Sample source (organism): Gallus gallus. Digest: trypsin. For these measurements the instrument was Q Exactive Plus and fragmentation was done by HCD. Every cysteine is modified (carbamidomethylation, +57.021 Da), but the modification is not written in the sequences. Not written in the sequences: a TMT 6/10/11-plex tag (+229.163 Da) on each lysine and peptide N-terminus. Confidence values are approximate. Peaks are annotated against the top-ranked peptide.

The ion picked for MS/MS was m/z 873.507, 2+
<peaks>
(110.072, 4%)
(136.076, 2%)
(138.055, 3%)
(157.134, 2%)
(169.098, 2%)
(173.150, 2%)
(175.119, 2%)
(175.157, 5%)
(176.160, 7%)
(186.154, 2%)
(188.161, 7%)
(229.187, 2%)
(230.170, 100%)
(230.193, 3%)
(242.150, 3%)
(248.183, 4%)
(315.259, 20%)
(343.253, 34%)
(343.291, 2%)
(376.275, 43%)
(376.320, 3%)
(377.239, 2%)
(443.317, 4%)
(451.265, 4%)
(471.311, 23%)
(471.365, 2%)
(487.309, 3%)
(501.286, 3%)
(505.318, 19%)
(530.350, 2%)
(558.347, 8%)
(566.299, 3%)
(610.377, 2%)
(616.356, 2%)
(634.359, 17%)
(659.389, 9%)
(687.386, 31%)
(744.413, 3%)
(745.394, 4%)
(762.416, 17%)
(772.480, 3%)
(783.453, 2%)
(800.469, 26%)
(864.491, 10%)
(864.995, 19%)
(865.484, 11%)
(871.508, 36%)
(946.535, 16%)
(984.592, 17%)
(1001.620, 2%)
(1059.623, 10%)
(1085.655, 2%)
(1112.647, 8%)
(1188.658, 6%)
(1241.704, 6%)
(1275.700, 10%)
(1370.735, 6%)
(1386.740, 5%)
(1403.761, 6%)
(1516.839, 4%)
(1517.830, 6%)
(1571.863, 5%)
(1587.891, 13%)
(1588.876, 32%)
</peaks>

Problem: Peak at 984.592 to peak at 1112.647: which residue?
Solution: Gap of 128.055 observed, consistent with residue mass 128.059 for glutamine (Q).

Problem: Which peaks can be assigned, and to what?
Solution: 376.275: y1 +K, 505.318: y2 +E, 634.359: y3 +E, 762.416: y4 +Q, 946.535: y6 +AL, 1059.623: y7 +L, 1188.658: y8 +E, 1275.700: y9 +S, 1403.761: y10 +Q, 343.253: b1 +L, 471.311: b2 +Q, 558.347: b3 +S, 687.386: b4 +E, 800.469: b5 +L, 871.508: b6 +A, 984.592: b7 +L, 1112.647: b8 +Q, 1370.735: b10 +EE, 487.309: y2-H2O, 744.413: y4-H2O, 745.394: y4-NH3, 1386.740: y10-NH3, 315.259: a1, 443.317: a2, 530.350: a3, 659.389: a4, 772.480: a5, 864.491: precursor-H2O(2+), 864.995: precursor-NH3(2+), 242.150: internal LQ, 230.170: cleaved tag

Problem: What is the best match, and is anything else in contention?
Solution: LQSELALQEEK
Certainty: 99%

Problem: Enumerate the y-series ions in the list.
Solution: y1, y2, y3, y4, y6, y7, y8, y9 and y10.